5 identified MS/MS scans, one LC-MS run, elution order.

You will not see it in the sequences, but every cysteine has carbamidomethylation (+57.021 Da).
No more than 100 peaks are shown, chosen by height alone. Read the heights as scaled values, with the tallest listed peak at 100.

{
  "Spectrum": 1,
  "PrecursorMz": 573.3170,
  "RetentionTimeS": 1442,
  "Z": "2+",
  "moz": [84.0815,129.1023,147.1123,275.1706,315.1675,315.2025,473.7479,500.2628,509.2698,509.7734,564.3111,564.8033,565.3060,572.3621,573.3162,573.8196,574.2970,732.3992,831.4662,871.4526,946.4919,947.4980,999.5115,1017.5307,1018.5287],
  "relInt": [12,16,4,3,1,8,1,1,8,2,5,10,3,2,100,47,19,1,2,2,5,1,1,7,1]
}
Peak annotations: 147.11 y1, 275.17 y3, 732.40 y7, 831.47 y8, 946.49 y9, 473.75 y9²⁺, 1017.53 y10, 509.27 y10²⁺, 315.17 b3, 871.45 b8, 999.51 b10, 500.26 b10²⁺, 129.10 y1-H2O, 564.31 parent-H2O²⁺, 564.80 parent-NH3²⁺, 573.32 parent²⁺, 84.08 Imm-K-NH3, 509.77 y10²⁺ iso1, 565.31 parent-NH3²⁺ iso1, 573.82 parent²⁺ iso1, 947.50 y9 iso1, 1018.53 y10 iso1
ID: KADVTRAEGAK - very high, 99%
Monoisotopic mass: 1144.6200 Da; Error: -0.5 ppm; Bond coverage: 6 of 10; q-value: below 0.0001; Organism: Pseudomonas putida; Neutral mass: 1144.619 Da

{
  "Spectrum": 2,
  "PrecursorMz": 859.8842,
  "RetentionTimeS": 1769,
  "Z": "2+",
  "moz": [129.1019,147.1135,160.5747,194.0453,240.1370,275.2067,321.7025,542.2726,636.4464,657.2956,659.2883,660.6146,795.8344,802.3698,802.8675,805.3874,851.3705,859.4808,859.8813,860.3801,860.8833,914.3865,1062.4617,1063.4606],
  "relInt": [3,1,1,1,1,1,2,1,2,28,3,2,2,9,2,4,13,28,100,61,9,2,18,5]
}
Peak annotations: 147.11 y1, 275.21 y2, 805.39 y7, 1062.46 y9, 802.37 y14²⁺, 542.27 b5, 657.30 b6, 914.39 b8, 129.10 y1-H2O, 851.37 parent-NH3²⁺, 859.88 parent²⁺, 802.87 y14²⁺ iso1, 860.38 parent²⁺ iso1, 860.88 parent²⁺ iso2, 1063.46 y9 iso1
ID: DVGRNDPCPCGSEKK - high, 90%
Monoisotopic mass: 1717.7512 Da; Error: +1.5 ppm; Bond coverage: 6 of 14; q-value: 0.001; Organism: Pseudomonas putida; Neutral mass: 1717.754 Da

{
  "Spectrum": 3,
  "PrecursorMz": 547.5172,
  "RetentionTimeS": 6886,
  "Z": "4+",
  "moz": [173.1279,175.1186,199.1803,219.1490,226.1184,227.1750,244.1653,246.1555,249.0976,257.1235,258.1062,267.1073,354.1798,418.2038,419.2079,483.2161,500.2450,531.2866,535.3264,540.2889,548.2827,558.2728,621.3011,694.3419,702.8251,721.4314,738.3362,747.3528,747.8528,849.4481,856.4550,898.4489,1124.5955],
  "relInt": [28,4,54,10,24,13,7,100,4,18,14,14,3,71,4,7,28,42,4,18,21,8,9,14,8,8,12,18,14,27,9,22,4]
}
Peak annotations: 175.12 y1, 246.16 y2, 418.20 y4, 531.29 y5, 267.11 b2, 747.35 b13²⁺, 249.10 b2-H2O, 621.30 b11-H2O²⁺, 702.83 b12-H2O²⁺, 419.21 y4 iso1, 747.85 b13²⁺ iso1
ID: EHSDKPLHDISYAYLGDAR - high, 90%
Monoisotopic mass: 2186.0392 Da; Error: +0.2 ppm; Bond coverage: 6 of 18; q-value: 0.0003; Organism: Pseudomonas putida; Neutral mass: 2186.040 Da

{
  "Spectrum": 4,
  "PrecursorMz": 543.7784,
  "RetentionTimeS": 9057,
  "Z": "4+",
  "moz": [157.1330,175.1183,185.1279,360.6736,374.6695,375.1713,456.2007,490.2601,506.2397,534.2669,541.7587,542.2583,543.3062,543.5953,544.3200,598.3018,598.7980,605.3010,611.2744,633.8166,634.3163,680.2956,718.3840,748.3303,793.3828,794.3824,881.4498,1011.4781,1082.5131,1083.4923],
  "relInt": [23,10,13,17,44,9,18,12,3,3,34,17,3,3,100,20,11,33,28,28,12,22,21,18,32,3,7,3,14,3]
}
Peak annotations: 490.26 y6, 1011.48 y10, 506.24 y10²⁺, 1082.51 y11, 541.76 y11²⁺, 598.30 y12²⁺, 633.82 y13²⁺, 680.30 b7, 793.38 b8, 881.45 y18-H2O²⁺, 157.13 internal AL-CO, 185.13 internal AL, 542.26 y11²⁺ iso1, 598.80 y12²⁺ iso1, 634.32 y13²⁺ iso1, 794.38 b8 iso1
ID: TPHGTDALLAIADDYKGGGATK - high, 90%
Monoisotopic mass: 2171.0859 Da; Error: -0.6 ppm; Bond coverage: 7 of 21; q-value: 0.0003; Organism: Pseudomonas putida; Neutral mass: 2171.084 Da
Further peaks fit a co-eluting peptide: RCFFHYIAFPDR (3+), giving 175.12 y1, 534.27 y4, 605.30 y5, 611.27 b4, 718.38 y6, 748.33 b5

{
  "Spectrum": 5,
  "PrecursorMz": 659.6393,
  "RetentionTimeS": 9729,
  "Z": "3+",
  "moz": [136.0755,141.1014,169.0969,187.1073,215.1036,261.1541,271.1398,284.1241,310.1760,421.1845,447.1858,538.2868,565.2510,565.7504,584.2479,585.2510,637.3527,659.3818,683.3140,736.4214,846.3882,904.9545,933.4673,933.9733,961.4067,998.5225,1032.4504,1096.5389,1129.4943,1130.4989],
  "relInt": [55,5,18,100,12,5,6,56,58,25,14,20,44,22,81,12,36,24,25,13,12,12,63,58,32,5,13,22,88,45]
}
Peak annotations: 261.15 y2, 421.18 y3, 584.25 y4, 683.31 y5, 846.39 y6, 961.41 y7, 1032.45 y8, 1129.49 y9, 565.25 y9²⁺, 215.10 b2, 284.12 b3-H2O, 447.19 b4-H2O, 187.11 a2, 141.10 internal PA-CO, 169.10 internal PA, 271.14 internal NGV, 136.08 Imm-Y, 565.75 y9²⁺ iso1, 585.25 y4 iso1, 1130.50 y9 iso1
ID: DVSYNGVIPADYVYCNK - very high, 99%
Monoisotopic mass: 1975.8986 Da; Error: -1.3 ppm; Bond coverage: 9 of 16; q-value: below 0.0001; Organism: Pseudomonas putida; Neutral mass: 1975.896 Da

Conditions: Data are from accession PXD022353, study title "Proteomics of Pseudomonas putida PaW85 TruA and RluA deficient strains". Sample organism: Pseudomonas putida KT2440. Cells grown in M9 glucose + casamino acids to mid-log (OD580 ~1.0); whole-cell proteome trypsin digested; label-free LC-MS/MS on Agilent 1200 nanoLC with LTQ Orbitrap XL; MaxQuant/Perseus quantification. Recorded for this sample: strain: PaW85 (KT2440 isogenic); material: whole cells; genotype: rluA deletion; medium: M9 glucose + casamino acids; time: mid-log phase. Digest: trypsin. Spectra were acquired on LTQ Orbitrap XL.